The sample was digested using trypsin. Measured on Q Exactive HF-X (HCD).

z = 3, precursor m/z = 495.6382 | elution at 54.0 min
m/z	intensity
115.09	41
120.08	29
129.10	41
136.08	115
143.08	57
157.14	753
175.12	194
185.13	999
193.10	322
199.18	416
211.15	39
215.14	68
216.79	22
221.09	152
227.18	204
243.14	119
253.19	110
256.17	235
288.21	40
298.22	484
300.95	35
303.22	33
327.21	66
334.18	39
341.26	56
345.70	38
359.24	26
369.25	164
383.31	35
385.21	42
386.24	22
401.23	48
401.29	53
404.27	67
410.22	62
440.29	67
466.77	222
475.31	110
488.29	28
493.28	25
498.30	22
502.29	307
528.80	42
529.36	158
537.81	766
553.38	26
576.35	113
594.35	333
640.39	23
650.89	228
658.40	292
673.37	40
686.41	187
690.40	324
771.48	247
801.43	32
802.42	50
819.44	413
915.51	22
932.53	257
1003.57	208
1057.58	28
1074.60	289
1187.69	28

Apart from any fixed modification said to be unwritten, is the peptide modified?
No modification to report.

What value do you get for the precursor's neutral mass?
Mass (neutral) 1483.893 Da, computed as (m/z − 1.00728) × 3.

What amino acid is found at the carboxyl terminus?
Arginine (R)

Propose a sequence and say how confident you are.
IALIAALENTATKR [0.99]

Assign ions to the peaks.
| m/z | ion |
|---|---|
| 115.09 | AA-CO internal |
| 143.08 | AA internal |
| 157.14 | a2 |
| 175.12 | y1 |
| 185.13 | b2 |
| 199.18 | LI-CO internal |
| 215.14 | LE-CO internal |
| 227.18 | LI internal |
| 243.14 | LE internal |
| 256.17 | IAA internal |
| 298.22 | b3 |
| 303.22 | y2 |
| 345.70 | y6 2+ |
| 369.25 | ALIA internal |
| 385.21 | AALE internal |
| 404.27 | y3 |
| 410.22 | y7 2+ |
| 466.77 | y8 2+ |
| 475.31 | y4 |
| 493.28 | y9-H2O 2+ |
| 502.29 | y9 2+ |
| 528.80 | y10-H2O 2+ |
| 537.81 | y10 2+ |
| 553.38 | b6 |
| 576.35 | y5 |
| 594.35 | y11 2+ |
| 650.89 | y12 2+ |
| 673.37 | y6-NH3 |
| 686.41 | y13 2+ |
| 690.40 | y6 |
| 801.43 | y7-H2O |
| 802.42 | y7-NH3 |
| 819.44 | y7 |
| 915.51 | y8-NH3 |
| 932.53 | y8 |
| 1003.57 | y9 |
| 1057.58 | y10-NH3 |
| 1074.60 | y10 |
| 1187.69 | y11 |

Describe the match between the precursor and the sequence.
Calculated m/z: 495.6314; error: +13.8 ppm.

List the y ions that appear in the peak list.
y1, y2, y3, y4, y5, y6, y7, y8, y9, y10, y11, y12 and y13.

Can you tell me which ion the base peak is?
Ion b2 is the peak at m/z 185.13: the first 2 residues (IA), charge 1+.